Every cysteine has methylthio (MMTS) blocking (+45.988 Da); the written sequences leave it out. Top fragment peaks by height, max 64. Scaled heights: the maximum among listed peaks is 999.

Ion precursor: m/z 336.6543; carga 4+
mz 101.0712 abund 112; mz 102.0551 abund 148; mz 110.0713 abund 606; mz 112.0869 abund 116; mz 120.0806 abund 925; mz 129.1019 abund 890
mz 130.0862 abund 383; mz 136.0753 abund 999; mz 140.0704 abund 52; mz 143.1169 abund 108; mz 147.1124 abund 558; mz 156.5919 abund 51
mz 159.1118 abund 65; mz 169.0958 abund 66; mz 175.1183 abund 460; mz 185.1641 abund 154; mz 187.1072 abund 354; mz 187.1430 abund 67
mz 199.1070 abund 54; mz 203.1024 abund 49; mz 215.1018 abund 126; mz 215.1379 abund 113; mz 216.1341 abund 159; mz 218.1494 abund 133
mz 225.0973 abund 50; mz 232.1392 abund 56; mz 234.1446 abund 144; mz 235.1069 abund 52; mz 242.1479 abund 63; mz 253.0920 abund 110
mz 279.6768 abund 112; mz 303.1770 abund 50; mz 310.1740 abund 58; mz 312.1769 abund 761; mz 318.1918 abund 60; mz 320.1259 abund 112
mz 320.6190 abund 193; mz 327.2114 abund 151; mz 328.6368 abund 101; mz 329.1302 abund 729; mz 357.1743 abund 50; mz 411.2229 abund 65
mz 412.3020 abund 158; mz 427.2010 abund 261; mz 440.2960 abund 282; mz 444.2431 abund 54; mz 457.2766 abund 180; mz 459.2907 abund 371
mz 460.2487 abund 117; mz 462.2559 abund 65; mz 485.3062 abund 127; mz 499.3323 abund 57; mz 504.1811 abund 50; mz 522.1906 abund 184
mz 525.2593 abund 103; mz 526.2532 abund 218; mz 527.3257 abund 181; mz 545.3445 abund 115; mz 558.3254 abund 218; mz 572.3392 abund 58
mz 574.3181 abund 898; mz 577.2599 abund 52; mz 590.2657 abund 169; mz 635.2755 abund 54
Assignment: TEDHTGLYDHR - 0.90
Elemental formula: C56H82N18O21
Calculated mass: 1342.5902 Da
Precursor mass error: -1.6 ppm
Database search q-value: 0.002
Residues the ladder does not order: T1-L7
Ions assigned: y1 175.1183, y2 312.1769, y2 2+ 156.5919, y3 427.2010, y4 590.2657, a2 203.1024, Imm-E 102.0551, Imm-H 110.0713, Imm-R-NH3 112.0869, Imm-Y 136.0753

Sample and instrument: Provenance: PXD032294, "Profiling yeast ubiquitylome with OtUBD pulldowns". Species: Saccharomyces cerevisiae. The sample: material: whole cell lysate, affinity pulldown eluate; medium: YPD; time: mid-exponential phase. Enzyme used for proteolysis: trypsin. The spectra were recorded on Q Exactive.